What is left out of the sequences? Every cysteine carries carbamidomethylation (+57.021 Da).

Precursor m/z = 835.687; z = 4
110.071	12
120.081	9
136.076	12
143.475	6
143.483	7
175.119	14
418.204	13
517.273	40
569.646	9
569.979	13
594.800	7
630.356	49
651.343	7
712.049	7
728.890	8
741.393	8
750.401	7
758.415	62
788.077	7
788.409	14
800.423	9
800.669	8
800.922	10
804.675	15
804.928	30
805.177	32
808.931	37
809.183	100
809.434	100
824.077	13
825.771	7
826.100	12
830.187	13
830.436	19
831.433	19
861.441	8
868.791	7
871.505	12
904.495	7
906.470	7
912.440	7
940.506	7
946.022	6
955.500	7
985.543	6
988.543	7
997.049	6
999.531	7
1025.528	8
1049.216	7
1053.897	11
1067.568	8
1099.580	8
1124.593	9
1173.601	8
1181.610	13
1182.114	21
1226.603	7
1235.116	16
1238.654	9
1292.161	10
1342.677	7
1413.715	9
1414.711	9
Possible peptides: no reliable match
Precursor neutral mass: 3338.719 Da

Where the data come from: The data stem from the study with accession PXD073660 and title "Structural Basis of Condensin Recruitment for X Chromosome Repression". Source species: Caenorhabditis elegans. The study asks how the C. elegans dosage compensation condensin IDC is recruited to the X chromosomes and identifies SDC-3 as an adaptor binding the DPY-27 elbow. Purified recombinant condensin IDC subcomplexes and SDC-3 fragments were cross-linked with BS3 and analysed by cross-linking mass spectrometry to support cryo-EM structural modelling. Conditions of this sample: treatment: BS3 cross-linking; dose: 0.5 mM BS3; extract: in-gel trypsin digest of cross-linked bands. For digestion, trypsin was used. Spectrometer: Orbitrap Ascend.